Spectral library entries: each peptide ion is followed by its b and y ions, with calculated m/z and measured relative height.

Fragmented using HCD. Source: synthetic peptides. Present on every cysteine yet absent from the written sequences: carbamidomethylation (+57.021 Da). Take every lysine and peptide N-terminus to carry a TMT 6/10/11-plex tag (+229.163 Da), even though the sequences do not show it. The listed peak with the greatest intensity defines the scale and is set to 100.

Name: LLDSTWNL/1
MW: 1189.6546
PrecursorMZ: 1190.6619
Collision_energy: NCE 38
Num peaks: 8
246.14 2 y2
343.25 68 b1
456.34 28 b2
571.37 100 b3
658.40 32 b4
759.45 23 b5
945.52 5 b6
1059.57 6 b7

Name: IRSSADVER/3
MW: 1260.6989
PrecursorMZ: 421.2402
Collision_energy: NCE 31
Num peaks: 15
175.12 47 y1
250.18 12 b2++
293.70 3 b3++
304.16 7 y2
337.21 2 b4++
343.25 4 b1
403.23 33 y3
430.25 100 b6++
479.78 16 b7++
518.26 22 y4
544.30 36 b8++
589.29 10 y5
676.33 6 y6
763.36 6 y7
859.48 3 b6

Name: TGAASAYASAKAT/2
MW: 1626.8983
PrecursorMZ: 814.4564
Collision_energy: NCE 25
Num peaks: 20
331.22 18 b1
388.24 7 b2
459.28 18 b3
530.31 21 b4
548.36 11 y3
617.35 13 b5
619.40 7 y4
688.38 18 b6
706.43 15 y5
719.41 70 b11++
754.93 100 b12++
777.47 13 y6
851.45 12 b7
922.48 9 b8
940.53 13 y7
1009.52 3 b9
1080.55 3 b10
1098.60 11 y9
1169.64 8 y10
1240.67 3 y11

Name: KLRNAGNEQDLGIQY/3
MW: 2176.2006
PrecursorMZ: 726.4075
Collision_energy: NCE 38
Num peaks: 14
182.08 15 y1
310.14 7 y2
428.81 2 b3++
485.83 2 b4++
521.35 1 b5++
549.86 2 b6++
587.43 2 b1
606.88 7 b7++
671.40 14 b8++
735.43 11 b9++
792.95 100 b10++
849.49 14 b11++
878.00 50 b12++
934.54 3 b13++

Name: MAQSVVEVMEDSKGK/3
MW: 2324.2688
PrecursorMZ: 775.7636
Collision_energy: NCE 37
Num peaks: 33
361.21 38 b1
376.28 27 y1
395.78 9 y3++
432.25 24 b2
433.30 21 y2
439.30 100 y4++
496.81 22 y5++
560.31 29 b3
561.33 16 y6++
626.85 12 y7++
647.34 29 b4
676.39 16 y8++
746.41 35 b5
790.44 14 y10++
839.98 5 y11++
845.48 18 b6
877.59 19 y4
883.49 18 y12++
947.00 6 b13++
947.52 19 y13++
974.52 37 b7
975.51 20 b14++
983.04 19 y14++
992.61 13 y5
1073.59 17 b8
1121.66 13 y6
1204.63 6 b9
1252.70 20 y7
1333.67 5 b10
1351.77 9 y8
1448.70 15 b11
1480.81 9 y9
1579.88 8 y10

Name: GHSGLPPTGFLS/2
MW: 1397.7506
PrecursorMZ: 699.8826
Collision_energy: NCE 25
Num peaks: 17
219.13 6 y2
389.72 9 b6++
424.25 4 b2
438.25 2 b7++
488.77 8 b8++
511.28 2 b3
517.29 36 b9++
568.30 5 b4
590.82 97 b10++
621.32 5 y6
647.36 50 b11++
681.39 100 b5
718.38 62 y7
778.44 5 b6
976.54 2 b8
1033.56 4 b9
1180.63 5 b10

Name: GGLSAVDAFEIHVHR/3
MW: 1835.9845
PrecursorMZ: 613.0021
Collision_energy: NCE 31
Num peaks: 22
175.12 43 y1
274.66 27 y4++
312.18 38 y2
331.20 23 y5++
395.72 9 y6++
411.25 39 y3
469.25 35 y7++
504.77 34 y8++
544.33 12 b4
548.31 70 y4
562.29 10 y9++
615.37 100 b5
661.39 56 y5
713.88 24 b12++
790.43 59 y6
829.46 73 b7
900.50 61 b8
937.50 44 y7
1008.54 13 y8
1123.56 47 y9
1176.61 28 b10
1289.69 11 b11

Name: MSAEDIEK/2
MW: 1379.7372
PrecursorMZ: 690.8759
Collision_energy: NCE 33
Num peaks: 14
361.21 44 b1
376.28 50 y1
448.24 23 b2
505.32 24 y2
519.28 17 b3
618.40 80 y3
648.32 25 b4
733.43 27 y4
763.35 100 b5
862.47 17 y5
876.43 22 b6
933.51 16 y6
1005.48 33 b7
1020.54 48 y7

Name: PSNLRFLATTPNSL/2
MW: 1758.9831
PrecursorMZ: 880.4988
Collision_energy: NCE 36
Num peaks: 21
132.10 35 y1
219.13 15 y2
333.18 15 y3
414.26 8 b2
430.23 100 y4
528.30 18 b3
529.32 13 b7++
531.28 18 y5
564.84 20 b8++
615.36 45 b9++
641.38 12 b4
665.89 67 b10++
714.41 12 b11++
771.44 88 b12++
797.48 13 b5
944.55 5 b6
1057.64 12 b7
1128.67 13 b8
1229.72 16 b9
1330.77 39 b10
1433.77 8 y13

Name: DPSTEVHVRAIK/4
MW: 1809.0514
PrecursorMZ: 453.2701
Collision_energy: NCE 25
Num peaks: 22
318.21 27 y6+++
345.20 25 b1
351.24 27 y7+++
358.75 5 y4++
376.28 18 y1
394.25 5 y8+++
408.29 27 y5++
417.56 2 b9+++
427.93 10 y9+++
441.24 5 b10+++
442.25 15 b2
476.82 100 y6++
489.29 10 y11+++
498.25 5 b7++
526.35 67 y7++
529.28 20 b3
590.87 50 y8++
630.33 15 b4
641.40 35 y9++
684.91 8 y10++
759.37 40 b5
858.44 10 b6